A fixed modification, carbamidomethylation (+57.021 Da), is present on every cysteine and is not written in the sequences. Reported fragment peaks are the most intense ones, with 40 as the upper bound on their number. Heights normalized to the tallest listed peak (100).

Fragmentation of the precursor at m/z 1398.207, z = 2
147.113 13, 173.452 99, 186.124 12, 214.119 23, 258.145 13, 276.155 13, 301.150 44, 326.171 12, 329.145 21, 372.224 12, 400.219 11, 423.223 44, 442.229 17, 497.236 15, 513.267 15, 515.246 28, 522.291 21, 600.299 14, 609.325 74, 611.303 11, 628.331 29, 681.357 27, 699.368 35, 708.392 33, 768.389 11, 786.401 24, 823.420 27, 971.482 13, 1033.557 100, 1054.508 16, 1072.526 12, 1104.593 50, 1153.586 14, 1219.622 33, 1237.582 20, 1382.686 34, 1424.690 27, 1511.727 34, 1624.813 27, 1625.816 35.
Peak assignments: 1033.557 = y(9); 609.325 = y(5); 1104.593 = y(10); 423.223 = y(3); 301.150 = b(3); 699.368 = b(7); 1625.816 = y(14) isotope; 1511.727 = y(13); 1382.686 = y(12); 1219.622 = y(11); 708.392 = y(6); 628.331 = b(6); 515.246 = b(5); 1624.813 = y(14); 823.420 = y(7); 681.357 = b(7)-18; 786.401 = b(8); 214.119 = internal-VN; 522.291 = y(4); 329.145 = internal-NVD; 442.229 = internal-NVDL; 1054.508 = b(11)-18; 497.236 = b(5)-18; 1153.586 = b(12)-18; 258.145 = y(2)-18; 971.482 = b(10); 147.113 = y(1); 276.155 = y(2); 1072.526 = b(11); 326.171 = internal-PID; 186.124 = internal-VN-28; 372.224 = a(4); 400.219 = b(4); 768.389 = b(8)-18; 611.303 = b(6)-17
Top candidate: SVNVDLASGQTVIEYDAPIDVSVFEK
Estimated probability: 99%
Also possible: n/a
Modifications: none
Formula: C124H195N29O44
Theoretical neutral mass: 2794.3913 Da
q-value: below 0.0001
Taxon: Sulfurospirillum multivorans
Neutral mass: 2794.399 Da
Residues the ladder does not order: S1-N3, G9-Q10, P18-I19

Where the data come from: Organisms in this study: Sulfurospirillum multivorans and Sulfurospirillum cavolei NBRC 109482. The digesting enzyme was trypsin. Precursors were fragmented using HCD; instrument: Orbitrap Fusion.